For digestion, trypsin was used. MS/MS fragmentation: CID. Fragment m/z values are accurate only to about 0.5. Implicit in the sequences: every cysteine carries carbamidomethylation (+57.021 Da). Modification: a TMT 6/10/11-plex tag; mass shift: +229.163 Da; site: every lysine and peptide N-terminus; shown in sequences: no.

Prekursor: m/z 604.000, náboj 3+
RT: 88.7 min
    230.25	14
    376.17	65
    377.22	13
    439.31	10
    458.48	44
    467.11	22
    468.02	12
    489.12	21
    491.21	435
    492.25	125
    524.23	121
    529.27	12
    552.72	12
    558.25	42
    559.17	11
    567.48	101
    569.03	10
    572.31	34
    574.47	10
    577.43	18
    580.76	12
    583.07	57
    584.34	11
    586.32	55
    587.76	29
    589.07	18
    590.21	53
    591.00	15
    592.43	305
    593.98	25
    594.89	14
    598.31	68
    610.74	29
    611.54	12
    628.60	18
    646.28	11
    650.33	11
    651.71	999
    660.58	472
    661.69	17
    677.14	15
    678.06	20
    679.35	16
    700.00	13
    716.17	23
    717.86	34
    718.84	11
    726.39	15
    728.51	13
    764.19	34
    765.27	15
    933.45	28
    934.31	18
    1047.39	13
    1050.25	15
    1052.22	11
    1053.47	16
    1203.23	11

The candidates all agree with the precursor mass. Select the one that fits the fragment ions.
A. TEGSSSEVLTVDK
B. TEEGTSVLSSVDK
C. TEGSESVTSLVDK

TEEGTSVLSSVDK, option B. Matched b and y ions: 3 for A, 12 for B and 3 for C.

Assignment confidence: 99%
Ion assignments: y1 376.17 | y1 isotope 377.22 | b7++ 467.11 | y7++ 489.12 | y2 491.21 | y2 isotope 492.25 | b8++ 524.23 | b9-H2O++ 558.25 | b9++ 567.48 | y3-H2O 572.31 | y9++ 583.07 | y3 590.21 | b10++ 610.74 | b11-H2O++ 651.71 | b11++ 660.58 | b12++ 717.86 | y5 764.19 | y5 isotope 765.27 | b7 933.45 | b7 isotope 934.31